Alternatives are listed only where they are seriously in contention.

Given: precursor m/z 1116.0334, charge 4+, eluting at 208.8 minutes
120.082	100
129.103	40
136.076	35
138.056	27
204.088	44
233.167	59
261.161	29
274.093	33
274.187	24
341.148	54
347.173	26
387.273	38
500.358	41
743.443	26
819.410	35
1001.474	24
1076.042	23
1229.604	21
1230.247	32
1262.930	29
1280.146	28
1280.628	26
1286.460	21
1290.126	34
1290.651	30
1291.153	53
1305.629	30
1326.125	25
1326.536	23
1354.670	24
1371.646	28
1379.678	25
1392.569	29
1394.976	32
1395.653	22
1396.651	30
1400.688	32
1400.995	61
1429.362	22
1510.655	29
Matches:
  FLGDIEVWDQAEKQLENSLNEFGEKWELNSGDGAFYGPK at M+1 (long shot, 25%)
  FLGDIEVWDQAEKQLEN[+0.9840]SLNEFGEKWELNSGDGAFYGPK (long shot, 10%)
  FLGDIEVWDQAEKQLENSLN[+0.9840]EFGEKWELNSGDGAFYGPK (long shot, 10%)
  FLGDIEVWDQ[+0.9840]AEKQLENSLNEFGEKWELNSGDGAFYGPK (long shot, 5%)
Observed mass: 4460.104 Da (M+1 peak)
Identified fragments (best match): 1001.474 [y18^2+], 1305.629 [y34^3+], 261.161 [b2 +FL], 1396.651 [b24^2+], 129.103 [y1-H2O], 233.167 [a2], 120.082 [F immonium], 136.076 [Y immonium]

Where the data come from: The sample under study is from Homo sapiens. The sample: strain: MDA-MB-231 bone tropic 1833 subclone; material: conditioned medium (secretome); treatment: normoxia (21% oxygen); time: 24 h; medium: serum-free DMEM; method: label-free. Protease used: trypsin. The technique used to fragment the peptides was HCD.